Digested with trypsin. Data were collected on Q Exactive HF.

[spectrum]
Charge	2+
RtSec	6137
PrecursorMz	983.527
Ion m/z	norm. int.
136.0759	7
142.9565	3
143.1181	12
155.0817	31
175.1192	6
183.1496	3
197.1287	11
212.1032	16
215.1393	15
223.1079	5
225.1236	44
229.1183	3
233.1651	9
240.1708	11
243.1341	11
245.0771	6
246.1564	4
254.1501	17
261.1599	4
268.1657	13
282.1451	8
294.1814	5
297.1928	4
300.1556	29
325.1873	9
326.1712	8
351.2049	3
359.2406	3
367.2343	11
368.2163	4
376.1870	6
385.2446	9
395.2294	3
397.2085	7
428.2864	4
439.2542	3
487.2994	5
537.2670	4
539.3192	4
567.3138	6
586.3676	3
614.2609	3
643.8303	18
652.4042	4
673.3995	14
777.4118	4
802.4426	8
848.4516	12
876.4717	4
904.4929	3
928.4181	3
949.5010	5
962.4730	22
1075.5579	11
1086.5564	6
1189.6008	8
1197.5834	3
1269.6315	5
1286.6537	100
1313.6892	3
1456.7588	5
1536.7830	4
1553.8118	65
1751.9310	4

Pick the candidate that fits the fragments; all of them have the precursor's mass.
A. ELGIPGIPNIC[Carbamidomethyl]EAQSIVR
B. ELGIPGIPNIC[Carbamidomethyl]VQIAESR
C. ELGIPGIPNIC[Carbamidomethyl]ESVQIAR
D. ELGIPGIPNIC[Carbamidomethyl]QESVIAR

Candidate C, ELGIPGIPNIC[Carbamidomethyl]ESVQIAR. b and y ions with a match: 14 for A, 13 for B, 18 for C and 15 for D.

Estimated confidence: confident, 99%
Interpreted peaks: y11 1286.6537, y14 1553.8118, b2-H2O 225.1236, int PG 155.0817, b3 300.1556, y8 962.4730, y11++ 643.8303, int PN 212.1032, a2 215.1393, y6 673.3995, int GIP 268.1657, y9 1075.5579, b2 243.1341, int IPN 325.1873, b3-H2O 282.1451, y7 802.4426, y10 1189.6008, b6 567.3138, y1 175.1192, y13 1456.7588, y11-NH3 1269.6315, y4 487.2994, y14++ 777.4118, a6 539.3192, y14-NH3 1536.7830, y2 246.1564, int PNIC[Carbamidomethyl]E 614.2609, b4-H2O 395.2294, y5 586.3676, y3 359.2406